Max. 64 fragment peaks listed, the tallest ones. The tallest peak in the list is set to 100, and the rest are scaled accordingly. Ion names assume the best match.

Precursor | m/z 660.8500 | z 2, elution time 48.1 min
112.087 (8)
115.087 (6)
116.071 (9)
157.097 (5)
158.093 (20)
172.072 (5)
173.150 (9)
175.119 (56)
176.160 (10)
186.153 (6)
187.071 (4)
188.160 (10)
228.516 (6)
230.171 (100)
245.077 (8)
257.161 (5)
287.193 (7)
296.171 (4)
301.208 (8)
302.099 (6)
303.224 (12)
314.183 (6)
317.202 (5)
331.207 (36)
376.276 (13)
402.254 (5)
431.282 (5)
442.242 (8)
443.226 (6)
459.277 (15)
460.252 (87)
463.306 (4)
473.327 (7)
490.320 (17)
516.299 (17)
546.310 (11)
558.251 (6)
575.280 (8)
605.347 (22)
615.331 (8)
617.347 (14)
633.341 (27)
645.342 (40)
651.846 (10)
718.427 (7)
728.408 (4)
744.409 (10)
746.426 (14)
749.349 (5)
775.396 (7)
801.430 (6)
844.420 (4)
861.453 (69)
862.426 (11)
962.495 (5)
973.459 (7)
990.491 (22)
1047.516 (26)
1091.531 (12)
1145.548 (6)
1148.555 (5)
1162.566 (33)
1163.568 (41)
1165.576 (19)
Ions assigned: [(175.119, "y1"), (331.207, "y3"), (460.252, "y4"), (575.280, "y5"), (775.396, "y7"), (862.426, "y8"), (459.277, "b2"), (546.310, "b3"), (633.341, "b4"), (746.426, "b5"), (861.453, "b6"), (990.491, "b7"), (1047.516, "b8"), (158.093, "y1-NH3"), (257.161, "y2-NH3"), (314.183, "y3-NH3"), (442.242, "y4-H2O"), (443.226, "y4-NH3"), (558.251, "y5-NH3"), (615.331, "b4-H2O"), (728.408, "b5-H2O"), (844.420, "b6-NH3"), (303.224, "a1"), (431.282, "a2"), (605.347, "a4"), (718.427, "a5"), (962.495, "a7"), (651.846, "precursor-H2O²⁺"), (157.097, "GV internal"), (187.071, "EG internal"), (245.077, "DE internal"), (302.099, "DEG internal"), (112.087, "R-NH3 immonium"), (230.171, "cleaved tag")]
Call: [+229.1629]-TQSSLDEGVR
How sure: 99%
Other contenders: n/a
Modified residues: a TMT 6/10/11-plex tag on the N-terminus | Theoretical neutral mass: 1319.6884 Da | Share of listed intensity explained: 65% | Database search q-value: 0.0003 | Organism: Saccharomyces cerevisiae | Neutral mass: 1319.685 Da | Stretches of unproven order: T1-Q2

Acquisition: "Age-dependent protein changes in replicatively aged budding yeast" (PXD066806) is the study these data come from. Material from Saccharomyces cerevisiae was analysed. The sample: strain: BY4743 (diploid); material: isolated nuclei. Proteins were subjected to digestion with trypsin. Spectrometer: Q Exactive.